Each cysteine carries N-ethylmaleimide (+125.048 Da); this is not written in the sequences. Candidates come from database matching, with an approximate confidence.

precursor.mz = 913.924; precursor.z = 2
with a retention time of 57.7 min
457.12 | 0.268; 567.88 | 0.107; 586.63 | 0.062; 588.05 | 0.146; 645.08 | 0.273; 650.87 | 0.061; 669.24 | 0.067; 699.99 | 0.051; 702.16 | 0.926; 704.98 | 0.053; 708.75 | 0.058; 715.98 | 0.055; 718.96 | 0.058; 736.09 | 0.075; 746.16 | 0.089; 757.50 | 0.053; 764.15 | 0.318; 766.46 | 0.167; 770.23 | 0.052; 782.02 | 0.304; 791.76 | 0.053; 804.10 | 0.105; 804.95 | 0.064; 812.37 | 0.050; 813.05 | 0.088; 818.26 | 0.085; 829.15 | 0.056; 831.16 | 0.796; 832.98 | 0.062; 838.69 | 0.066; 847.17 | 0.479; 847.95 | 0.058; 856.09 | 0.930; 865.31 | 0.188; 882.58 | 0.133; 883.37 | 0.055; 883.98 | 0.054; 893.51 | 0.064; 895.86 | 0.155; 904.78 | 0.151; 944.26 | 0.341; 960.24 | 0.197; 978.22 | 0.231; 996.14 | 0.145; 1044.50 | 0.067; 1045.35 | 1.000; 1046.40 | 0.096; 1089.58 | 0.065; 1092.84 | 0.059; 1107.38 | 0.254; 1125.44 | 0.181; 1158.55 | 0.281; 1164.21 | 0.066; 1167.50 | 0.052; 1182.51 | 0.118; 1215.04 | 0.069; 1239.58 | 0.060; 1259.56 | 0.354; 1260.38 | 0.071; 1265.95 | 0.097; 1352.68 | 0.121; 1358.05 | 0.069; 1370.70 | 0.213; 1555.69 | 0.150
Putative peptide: YMSGETITLEGGMGQRP
Match probability: 99%
Also possible: none
Chemical formula: C76H123N21O27S2
Explained intensity: 69%
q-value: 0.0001
Neutral mass: 1825.833 Da
Residues whose order the peaks leave open: Y1-E5, G14-Q15
Marked peaks: 457.12 [y4] | 588.05 [y5] | 645.08 [y6] | 702.16 [y7] | 831.16 [y8] | 944.26 [y9] | 1045.35 [y10] | 1158.55 [y11] | 1259.56 [y12] | 567.88 [b5] | 669.24 [b6] | 782.02 [b7] | 996.14 [b9] | 1125.44 [b10] | 1182.51 [b11] | 1239.58 [b12] | 1555.69 [b15] | 856.09 [b16^2] | 764.15 [b7-18] | 865.31 [b8-18] | 978.22 [b9-18] | 1107.38 [b10-18] | 904.78 [precursor-18^2] | 1046.40 [y10+i] | 1260.38 [y12+i]

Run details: The peptides come from proteins digested with trypsin. The instrument was Orbitrap Fusion Lumos, and the fragmentation method was CID. The fragment scans are low resolution (about ±0.5 m/z).